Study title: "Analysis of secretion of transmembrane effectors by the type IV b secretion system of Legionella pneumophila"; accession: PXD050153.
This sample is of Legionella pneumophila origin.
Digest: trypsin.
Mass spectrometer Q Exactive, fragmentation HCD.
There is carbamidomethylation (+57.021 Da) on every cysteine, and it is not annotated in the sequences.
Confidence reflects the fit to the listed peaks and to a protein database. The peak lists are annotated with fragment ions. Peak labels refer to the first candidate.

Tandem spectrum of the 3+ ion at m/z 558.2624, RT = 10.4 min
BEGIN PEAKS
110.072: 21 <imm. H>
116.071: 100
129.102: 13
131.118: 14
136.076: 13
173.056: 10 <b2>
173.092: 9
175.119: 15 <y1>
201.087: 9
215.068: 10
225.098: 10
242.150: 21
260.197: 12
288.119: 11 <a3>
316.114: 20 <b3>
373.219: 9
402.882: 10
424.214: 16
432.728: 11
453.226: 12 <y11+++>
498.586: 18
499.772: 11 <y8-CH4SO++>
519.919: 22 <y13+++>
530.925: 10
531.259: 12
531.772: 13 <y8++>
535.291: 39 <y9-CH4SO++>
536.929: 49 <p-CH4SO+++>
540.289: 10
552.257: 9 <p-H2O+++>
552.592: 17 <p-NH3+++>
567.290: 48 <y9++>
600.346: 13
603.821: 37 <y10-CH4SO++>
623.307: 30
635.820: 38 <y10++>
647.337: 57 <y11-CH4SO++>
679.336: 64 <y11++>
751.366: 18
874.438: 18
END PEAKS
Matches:
1. DGE[Methyl]SHAVIRDEM[Oxidation]QR (0.40)